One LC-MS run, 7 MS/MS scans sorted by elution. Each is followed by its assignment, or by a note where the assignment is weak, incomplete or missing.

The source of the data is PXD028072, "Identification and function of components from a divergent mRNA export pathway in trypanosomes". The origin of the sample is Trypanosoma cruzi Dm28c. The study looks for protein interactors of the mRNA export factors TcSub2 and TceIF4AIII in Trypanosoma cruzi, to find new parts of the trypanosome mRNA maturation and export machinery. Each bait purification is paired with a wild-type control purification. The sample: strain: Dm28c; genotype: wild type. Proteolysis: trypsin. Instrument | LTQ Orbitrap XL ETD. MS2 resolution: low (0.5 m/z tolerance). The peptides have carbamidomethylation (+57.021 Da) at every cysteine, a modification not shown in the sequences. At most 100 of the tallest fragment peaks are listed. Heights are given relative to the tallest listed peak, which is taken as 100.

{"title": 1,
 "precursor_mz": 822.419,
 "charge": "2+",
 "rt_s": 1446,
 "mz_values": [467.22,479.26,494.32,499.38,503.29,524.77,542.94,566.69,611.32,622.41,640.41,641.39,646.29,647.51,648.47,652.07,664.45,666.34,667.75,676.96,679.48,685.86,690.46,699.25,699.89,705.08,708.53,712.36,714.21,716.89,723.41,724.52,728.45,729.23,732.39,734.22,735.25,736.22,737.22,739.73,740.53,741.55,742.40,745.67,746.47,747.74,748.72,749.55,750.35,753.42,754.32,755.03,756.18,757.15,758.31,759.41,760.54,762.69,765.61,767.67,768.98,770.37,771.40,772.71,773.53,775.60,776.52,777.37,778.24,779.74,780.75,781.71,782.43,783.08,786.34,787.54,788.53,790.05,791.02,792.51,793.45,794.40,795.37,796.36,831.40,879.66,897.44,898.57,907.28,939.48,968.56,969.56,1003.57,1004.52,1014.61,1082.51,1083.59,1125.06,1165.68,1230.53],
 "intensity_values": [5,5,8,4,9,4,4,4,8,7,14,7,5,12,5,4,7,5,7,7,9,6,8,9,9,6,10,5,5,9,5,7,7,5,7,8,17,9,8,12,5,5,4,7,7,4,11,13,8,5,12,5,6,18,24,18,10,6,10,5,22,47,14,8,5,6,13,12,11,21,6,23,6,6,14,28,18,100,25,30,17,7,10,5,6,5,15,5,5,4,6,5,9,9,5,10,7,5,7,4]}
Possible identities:
#1 LGDKM[Oxidation]NASAVHGEAVK as its M+1 isotope, very high, 98%
Mods: oxidation on M5
Formula: C68H115N21O24S
Calculated monoisotopic mass: 1641.8145 Da
From protein: C2 domain-containing protein (TCDM_11424, V5B4V3)
Species: Trypanosoma cruzi
Order not shown by the fragments: G2-D3, K4-M5, S8-V10, G12-K16
Fragment ions:
m/z 503.29: y5
m/z 622.41: y6-H2O
m/z 640.41: y6
m/z 641.39: y6 M+1
m/z 647.51: a6
m/z 679.48: y13++
m/z 746.47: b7
m/z 765.61: y15++
m/z 792.51: y8-H2O
m/z 793.45: y8-H2O M+1
m/z 897.44: y9
m/z 898.57: y9 M+1
m/z 968.56: y10
m/z 1003.57: b10
m/z 1082.51: y11
m/z 1083.59: y11 M+1

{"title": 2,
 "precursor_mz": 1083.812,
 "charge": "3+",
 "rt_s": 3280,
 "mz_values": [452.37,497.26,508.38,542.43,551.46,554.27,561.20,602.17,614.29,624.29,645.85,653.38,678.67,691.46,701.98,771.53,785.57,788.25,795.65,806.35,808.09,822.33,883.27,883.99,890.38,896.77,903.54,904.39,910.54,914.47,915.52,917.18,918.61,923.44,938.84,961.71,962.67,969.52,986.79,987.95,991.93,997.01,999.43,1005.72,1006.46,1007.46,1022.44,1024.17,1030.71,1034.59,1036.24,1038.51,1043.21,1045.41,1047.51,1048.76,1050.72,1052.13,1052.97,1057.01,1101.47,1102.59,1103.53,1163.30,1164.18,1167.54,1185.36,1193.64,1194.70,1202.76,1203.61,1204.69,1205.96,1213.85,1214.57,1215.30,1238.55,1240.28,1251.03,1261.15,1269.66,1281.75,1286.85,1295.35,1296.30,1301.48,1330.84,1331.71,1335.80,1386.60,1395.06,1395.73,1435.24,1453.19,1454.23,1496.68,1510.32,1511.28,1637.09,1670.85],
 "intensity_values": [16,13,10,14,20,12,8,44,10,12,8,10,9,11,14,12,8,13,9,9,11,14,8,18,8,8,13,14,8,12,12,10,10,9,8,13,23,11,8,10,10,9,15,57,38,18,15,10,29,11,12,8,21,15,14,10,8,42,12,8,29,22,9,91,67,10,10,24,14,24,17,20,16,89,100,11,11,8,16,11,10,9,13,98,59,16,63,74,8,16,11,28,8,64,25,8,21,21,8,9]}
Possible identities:
#1 NNDDEAYTWESSAGGTFTVTPTPDCDLKR as its M+2 isotope, very high, 99%
Mods: only the fixed ones
Formula: C137H203N37O53S
Calculated monoisotopic mass: 3246.4048 Da
Order not shown by the fragments: W9-E10, G14-F17, P21-T22, C25-R29
Fragment ions:
m/z 452.37: y7++
m/z 602.17: y10++
m/z 691.46: y5
m/z 701.98: y12++
m/z 806.35: y6
m/z 822.33: b7
m/z 883.27: y16++
m/z 903.54: y7
m/z 918.61: y17++
m/z 923.44: b8 or b17++
m/z 1005.72: y19++
m/z 1101.47: y9
m/z 1102.59: y9 M+1
m/z 1163.30: y21++
m/z 1202.76: y10
m/z 1203.61: y10 M+1
m/z 1213.85: y22++
m/z 1238.55: b10
m/z 1295.35: y23++
m/z 1301.48: y11
m/z 1330.84: y24++
m/z 1395.06: y25++
m/z 1510.32: y27++

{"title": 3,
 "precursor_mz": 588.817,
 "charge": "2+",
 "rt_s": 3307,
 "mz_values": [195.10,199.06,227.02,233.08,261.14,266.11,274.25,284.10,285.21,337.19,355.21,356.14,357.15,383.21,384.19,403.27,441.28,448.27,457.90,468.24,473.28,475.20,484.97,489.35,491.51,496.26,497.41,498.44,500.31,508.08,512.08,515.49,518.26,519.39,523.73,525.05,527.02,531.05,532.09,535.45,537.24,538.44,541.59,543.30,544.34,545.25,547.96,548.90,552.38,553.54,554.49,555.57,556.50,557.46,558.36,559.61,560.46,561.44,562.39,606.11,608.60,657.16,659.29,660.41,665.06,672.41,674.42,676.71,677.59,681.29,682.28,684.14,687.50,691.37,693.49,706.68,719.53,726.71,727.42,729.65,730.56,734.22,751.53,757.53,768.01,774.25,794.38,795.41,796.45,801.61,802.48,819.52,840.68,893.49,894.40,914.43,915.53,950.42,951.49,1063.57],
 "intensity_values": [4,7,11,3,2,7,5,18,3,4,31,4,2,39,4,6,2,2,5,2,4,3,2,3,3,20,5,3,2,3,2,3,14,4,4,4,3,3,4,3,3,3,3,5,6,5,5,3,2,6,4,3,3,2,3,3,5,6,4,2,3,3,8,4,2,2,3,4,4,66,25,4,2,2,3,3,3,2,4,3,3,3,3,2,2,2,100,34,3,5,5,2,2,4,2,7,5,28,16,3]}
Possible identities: unidentified

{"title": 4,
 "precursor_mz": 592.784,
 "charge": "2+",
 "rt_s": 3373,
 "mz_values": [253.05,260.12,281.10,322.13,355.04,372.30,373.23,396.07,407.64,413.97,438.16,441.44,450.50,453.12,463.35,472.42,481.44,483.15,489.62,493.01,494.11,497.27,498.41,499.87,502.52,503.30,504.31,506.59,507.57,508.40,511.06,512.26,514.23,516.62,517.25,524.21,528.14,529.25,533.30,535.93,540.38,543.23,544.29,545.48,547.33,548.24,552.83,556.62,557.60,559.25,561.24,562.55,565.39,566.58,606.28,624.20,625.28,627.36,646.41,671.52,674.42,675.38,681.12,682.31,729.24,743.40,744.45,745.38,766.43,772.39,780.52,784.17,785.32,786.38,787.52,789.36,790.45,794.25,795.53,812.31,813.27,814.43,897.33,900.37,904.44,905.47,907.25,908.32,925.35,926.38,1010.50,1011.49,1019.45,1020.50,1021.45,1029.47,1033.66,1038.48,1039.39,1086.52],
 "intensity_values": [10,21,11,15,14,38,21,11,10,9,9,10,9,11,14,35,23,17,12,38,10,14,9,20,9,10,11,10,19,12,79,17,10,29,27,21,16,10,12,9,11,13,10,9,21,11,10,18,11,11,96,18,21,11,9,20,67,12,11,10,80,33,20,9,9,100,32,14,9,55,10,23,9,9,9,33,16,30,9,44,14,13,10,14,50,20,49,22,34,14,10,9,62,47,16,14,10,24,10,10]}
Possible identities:
#1 [Formyl]-HDDDLGMLLK, high, 90%
Mods: formylation on the N-terminus
Formula: C50H81N13O18S
Calculated monoisotopic mass: 1183.5543 Da
Order not shown by the fragments: none
Fragment ions:
m/z 253.05: a2
m/z 260.12: y2
m/z 281.10: b2
m/z 373.23: y3
m/z 396.07: b3
m/z 483.15: a4
m/z 493.01: b4-H2O
m/z 494.11: b4-H2O M+1
m/z 504.31: y4
m/z 511.06: b4
m/z 512.26: b4 M+1
m/z 561.24: y5
m/z 624.20: b5
m/z 674.42: y6
m/z 675.38: y6 M+1
m/z 681.12: b6
m/z 682.31: b6 M+1
m/z 789.36: y7
m/z 790.45: y7 M+1
m/z 794.25: b7-H2O
m/z 812.31: b7
m/z 813.27: b7 M+1
m/z 904.44: y8
m/z 905.47: y8 M+1
m/z 925.35: b8
m/z 926.38: b8 M+1
m/z 1019.45: y9
m/z 1020.50: y9 M+1
m/z 1038.48: b9
m/z 1039.39: b9 M+1

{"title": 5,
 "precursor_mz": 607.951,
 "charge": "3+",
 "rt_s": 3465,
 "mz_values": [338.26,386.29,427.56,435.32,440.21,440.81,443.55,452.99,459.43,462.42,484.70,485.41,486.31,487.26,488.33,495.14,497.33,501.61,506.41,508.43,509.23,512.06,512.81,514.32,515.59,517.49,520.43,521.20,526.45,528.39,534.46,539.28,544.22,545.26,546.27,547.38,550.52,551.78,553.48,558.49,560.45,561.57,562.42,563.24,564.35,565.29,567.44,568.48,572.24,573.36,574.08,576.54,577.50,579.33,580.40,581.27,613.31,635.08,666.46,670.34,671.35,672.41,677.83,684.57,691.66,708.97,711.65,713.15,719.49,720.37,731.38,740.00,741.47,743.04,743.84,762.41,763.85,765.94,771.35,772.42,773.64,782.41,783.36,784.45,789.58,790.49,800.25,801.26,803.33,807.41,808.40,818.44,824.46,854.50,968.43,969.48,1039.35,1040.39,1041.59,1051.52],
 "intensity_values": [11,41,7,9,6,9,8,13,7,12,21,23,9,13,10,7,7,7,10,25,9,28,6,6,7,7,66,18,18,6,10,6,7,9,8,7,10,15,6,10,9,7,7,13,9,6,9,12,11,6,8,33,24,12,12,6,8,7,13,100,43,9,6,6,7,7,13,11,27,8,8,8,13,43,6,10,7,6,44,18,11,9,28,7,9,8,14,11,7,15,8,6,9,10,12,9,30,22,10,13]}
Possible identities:
#1 [Acetyl]-HCFPESPAALGQFYR, high, 85%
Mods: acetylation on the N-terminus
Formula: C83H116N22O23S
Calculated monoisotopic mass: 1820.8304 Da
From protein: Flagellar attachment zone protein 1 conserved domain-containing protein (TCDM_05004, V5AZQ0)
Species: Trypanosoma cruzi
Order not shown by the fragments: H1-F3, P4-S6, P7-A8, Q12-F13
Fragment ions:
m/z 338.26: y2
m/z 484.70: b8++
m/z 487.26: b3
m/z 512.06: y9++
m/z 520.43: b9++
m/z 576.54: b10++
m/z 613.31: y4
m/z 670.34: y5
m/z 671.35: y5 M+1
m/z 743.04: b13++
m/z 783.36: y6
m/z 784.45: y6 M+1
m/z 800.25: b6
m/z 824.46: b14++
m/z 854.50: y7
m/z 968.43: b8
m/z 969.48: b8 M+1
m/z 1039.35: b9
m/z 1040.39: b9 M+1

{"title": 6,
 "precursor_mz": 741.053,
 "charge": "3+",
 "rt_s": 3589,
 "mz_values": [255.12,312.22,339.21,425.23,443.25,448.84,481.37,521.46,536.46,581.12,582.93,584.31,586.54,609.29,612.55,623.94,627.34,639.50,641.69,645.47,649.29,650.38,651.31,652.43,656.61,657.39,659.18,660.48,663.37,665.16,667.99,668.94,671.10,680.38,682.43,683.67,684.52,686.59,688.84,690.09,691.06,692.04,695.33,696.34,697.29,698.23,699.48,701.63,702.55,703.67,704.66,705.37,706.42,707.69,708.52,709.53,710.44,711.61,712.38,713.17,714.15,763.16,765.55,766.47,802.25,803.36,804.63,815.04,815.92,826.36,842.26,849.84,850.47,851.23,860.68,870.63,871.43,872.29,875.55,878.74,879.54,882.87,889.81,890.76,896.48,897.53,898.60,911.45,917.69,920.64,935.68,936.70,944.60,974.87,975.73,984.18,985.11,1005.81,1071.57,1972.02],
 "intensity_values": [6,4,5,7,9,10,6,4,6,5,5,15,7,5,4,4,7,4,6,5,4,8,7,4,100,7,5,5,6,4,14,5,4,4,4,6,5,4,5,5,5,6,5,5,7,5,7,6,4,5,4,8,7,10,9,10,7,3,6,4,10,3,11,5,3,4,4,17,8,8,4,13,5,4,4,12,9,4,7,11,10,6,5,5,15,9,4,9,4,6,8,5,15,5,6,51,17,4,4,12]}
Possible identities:
#1 [Delta:H(2)C(2)]-IDPLQVDHLMHPNIEPGAAK, moderate, 80%
Fragment ions:
m/z 255.12: b2
m/z 425.23: y5-H2O
m/z 443.25: y5
m/z 448.84: y9++
m/z 582.93: y11++
m/z 656.61: y18+++
m/z 663.37: b11++
m/z 707.69: y13++
m/z 765.55: y14++
m/z 815.04: y15++
m/z 878.74: y16++
m/z 896.48: y9
m/z 897.53: y9 M+1
m/z 935.68: y17++
m/z 944.60: b8
m/z 984.18: y18++

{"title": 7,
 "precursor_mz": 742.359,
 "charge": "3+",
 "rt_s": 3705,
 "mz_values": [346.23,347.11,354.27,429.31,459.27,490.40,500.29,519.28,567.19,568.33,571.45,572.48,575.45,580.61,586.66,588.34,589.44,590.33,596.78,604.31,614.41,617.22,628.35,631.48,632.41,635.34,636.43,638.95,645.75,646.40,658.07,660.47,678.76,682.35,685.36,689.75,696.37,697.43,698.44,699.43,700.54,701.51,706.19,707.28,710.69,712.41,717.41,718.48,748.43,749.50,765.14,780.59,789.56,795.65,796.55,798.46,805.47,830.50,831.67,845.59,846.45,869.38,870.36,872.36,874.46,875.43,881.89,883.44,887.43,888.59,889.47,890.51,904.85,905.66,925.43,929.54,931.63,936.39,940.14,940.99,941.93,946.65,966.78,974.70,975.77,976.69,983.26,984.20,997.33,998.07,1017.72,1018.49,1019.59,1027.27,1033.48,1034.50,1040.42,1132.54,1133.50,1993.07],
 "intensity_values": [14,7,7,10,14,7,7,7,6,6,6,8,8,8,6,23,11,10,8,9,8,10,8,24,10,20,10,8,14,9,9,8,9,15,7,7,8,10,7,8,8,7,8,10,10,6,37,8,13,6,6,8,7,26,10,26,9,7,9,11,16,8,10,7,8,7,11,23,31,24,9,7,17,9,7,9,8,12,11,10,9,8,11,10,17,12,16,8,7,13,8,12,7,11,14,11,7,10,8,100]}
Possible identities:
#1 TASPMFIGSAEGGMGIEELAQK as its M+1 isotope, very high, 99%
Mods: none
Formula: C95H154N24O33S2
Calculated monoisotopic mass: 2223.0552 Da
From protein: Succinyl-CoA synthetase beta chain (TCDM_04788, V5B0B5)
Species: Trypanosoma cruzi
Order not shown by the fragments: T1-S3, P4-F6, S9-A10, Q21-K22
Fragment ions:
m/z 346.23: y3
m/z 459.27: y4
m/z 575.45: b12++
m/z 588.34: y5
m/z 589.44: y5 M+1
m/z 617.22: b6-H2O
m/z 631.48: y12++
m/z 635.34: b6
m/z 636.43: b6 M+1
m/z 658.07: y13-H2O++
m/z 660.47: b14-H2O++
m/z 699.43: y6-H2O
m/z 710.69: y14++
m/z 717.41: y6
m/z 718.48: y6 M+1
m/z 748.43: b7
m/z 749.50: b7 M+1
m/z 795.65: y16++
m/z 805.47: b8
m/z 830.50: y7
m/z 883.44: b18++
m/z 887.43: y8
m/z 925.43: y18-H2O++
m/z 940.14: b19++
m/z 975.77: b20++
m/z 983.26: y19++
m/z 1017.72: y20-H2O++
m/z 1018.49: y9
m/z 1019.59: y9 M+1
m/z 1132.54: y11
m/z 1133.50: y11 M+1